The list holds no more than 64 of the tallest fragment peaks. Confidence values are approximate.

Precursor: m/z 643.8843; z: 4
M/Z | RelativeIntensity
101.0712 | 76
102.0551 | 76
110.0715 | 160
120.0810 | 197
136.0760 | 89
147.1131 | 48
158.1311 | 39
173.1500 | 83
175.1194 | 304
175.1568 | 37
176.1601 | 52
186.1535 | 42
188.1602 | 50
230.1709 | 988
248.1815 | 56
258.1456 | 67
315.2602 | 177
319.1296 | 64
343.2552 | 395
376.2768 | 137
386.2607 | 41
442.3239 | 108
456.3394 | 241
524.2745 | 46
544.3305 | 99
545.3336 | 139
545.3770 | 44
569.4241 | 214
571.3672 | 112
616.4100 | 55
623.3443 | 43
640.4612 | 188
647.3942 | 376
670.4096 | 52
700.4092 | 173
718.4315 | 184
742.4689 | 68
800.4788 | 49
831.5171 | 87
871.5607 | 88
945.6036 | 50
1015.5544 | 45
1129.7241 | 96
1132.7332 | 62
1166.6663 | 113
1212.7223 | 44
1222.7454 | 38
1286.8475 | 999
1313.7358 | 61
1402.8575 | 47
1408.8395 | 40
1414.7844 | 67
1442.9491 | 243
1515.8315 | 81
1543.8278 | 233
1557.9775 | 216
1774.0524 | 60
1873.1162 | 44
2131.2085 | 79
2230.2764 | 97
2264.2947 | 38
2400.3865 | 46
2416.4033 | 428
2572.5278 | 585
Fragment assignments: {"y1": 175.1194, "y5": 871.5607, "y8": 1442.9491, "y9": 1557.9775, "y11": 1774.0524, "y12": 1873.1162, "y14": 2131.2085, "y15": 2230.2764, "b1": 343.2552, "b2": 442.3239, "b3": 571.3672, "b4": 700.4092, "b7": 1015.5544, "a1": 315.2602, "precursor": 2572.5278, "imm(E)": 102.0551, "intact tag": 230.1709}
Possible identities:
1. [TMT6plex]-LVEEVTDDK[TMT6plex]TLPK[TMT6plex]LER, 0.99
Chemical formula: C106[13C]12H201N24[15N]3O35
Intensity explained: 41%
Bond coverage: 9 of 15
Protein: Guanosine-3',5'-bis(diphosphate) 3'-pyrophosphohydrolase MESH1 (HDDC3, Q8N4P3)
Position in protein: 85-100
Neutral mass: 2571.508 Da

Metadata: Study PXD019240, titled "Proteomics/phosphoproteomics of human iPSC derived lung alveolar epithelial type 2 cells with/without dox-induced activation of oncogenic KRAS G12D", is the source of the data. Organism(s): Homo sapiens. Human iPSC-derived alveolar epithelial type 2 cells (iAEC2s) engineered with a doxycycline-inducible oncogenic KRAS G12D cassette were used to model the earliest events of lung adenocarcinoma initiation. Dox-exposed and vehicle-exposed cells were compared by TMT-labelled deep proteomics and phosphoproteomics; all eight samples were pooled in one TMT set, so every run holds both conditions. enzyme=trypsin. MS/MS acquired on Q Exactive HF-X. These are deconvoluted peaks, so an ion of higher charge, the precursor included, can appear at its 1+ m/z.